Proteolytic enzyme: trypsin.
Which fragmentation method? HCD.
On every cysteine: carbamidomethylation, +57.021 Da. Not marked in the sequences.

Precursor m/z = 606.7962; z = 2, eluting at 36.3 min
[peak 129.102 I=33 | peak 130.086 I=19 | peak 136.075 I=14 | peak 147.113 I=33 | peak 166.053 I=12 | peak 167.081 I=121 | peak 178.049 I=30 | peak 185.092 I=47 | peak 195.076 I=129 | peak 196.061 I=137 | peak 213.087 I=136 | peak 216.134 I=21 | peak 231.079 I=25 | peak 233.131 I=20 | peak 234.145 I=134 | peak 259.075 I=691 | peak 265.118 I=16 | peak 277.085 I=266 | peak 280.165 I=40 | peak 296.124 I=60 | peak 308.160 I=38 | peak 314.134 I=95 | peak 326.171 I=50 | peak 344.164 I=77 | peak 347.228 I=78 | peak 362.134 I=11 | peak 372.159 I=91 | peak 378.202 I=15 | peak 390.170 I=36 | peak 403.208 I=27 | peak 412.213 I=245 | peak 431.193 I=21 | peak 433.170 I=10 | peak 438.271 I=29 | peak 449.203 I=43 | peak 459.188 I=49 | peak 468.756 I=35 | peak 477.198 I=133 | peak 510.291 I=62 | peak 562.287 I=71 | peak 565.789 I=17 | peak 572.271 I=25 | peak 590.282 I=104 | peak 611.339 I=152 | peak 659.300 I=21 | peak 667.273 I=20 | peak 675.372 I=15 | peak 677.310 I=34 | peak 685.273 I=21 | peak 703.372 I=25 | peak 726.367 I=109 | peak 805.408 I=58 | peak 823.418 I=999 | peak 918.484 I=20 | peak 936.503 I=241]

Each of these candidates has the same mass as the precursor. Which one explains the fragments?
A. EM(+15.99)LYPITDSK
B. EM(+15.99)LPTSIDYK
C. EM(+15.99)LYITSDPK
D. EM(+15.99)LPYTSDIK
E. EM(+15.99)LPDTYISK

Option E, EM(+15.99)LPDTYISK.

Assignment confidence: 99%
Identified fragments:
823.418  y7
259.075  b2-H2O
277.085  b2
412.213  y7(2+)
936.503  y8
611.339  y5
213.087  b2-CH4SO
234.145  y2
477.198  PDTY internal
726.367  y6
590.282  PDTYI internal
314.134  PDT internal
372.159  b3-H2O
347.228  y3
510.291  y4
296.124  PDT-H2O internal
805.408  y7-H2O
326.171  b3-CH4SO
390.170  b3
468.756  y8(2+)
677.310  PDTYIS internal
147.113  y1
129.102  y1-H2O
403.208  y7-H2O(2+)
216.134  y2-H2O
918.484  y8-H2O
130.086  y1-NH3
265.118  TY internal
378.202  TYI internal
136.075  Y immonium